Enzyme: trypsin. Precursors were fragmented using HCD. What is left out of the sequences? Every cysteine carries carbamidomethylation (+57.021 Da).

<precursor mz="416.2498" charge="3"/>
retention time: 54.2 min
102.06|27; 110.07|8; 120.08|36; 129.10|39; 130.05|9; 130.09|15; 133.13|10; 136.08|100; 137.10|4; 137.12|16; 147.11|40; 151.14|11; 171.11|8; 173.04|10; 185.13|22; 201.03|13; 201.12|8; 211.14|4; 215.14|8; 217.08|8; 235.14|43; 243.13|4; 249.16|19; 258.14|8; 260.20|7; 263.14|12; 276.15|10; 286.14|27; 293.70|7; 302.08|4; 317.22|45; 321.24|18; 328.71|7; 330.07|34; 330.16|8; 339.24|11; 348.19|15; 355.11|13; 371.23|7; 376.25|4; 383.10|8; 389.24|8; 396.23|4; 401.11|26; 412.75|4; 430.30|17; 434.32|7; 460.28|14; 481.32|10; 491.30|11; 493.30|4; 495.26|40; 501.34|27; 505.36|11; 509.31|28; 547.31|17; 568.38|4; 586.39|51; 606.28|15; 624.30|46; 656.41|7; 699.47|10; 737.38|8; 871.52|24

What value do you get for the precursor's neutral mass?
M = (m/z − 1.00728) × 3 = 1245.728 Da.

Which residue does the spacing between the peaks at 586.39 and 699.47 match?
They sit 113.08 apart, and that matches leucine or isoleucine (L/I) (residue mass 113.08).

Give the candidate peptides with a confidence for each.
  VYLGDIPLKTK (prob. 0.99)

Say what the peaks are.
  129.10 y1-H2O+
  130.09 y1-NH3+
  136.08 Y immonium
  147.11 y1+
  235.14 a2+
  263.14 b2+
  286.14 internal LGD
  293.70 y5++
  339.24 internal PLK
  376.25 y3+
  568.38 y5-H2O+
  586.39 y5+
  699.47 y6+
  871.52 y8+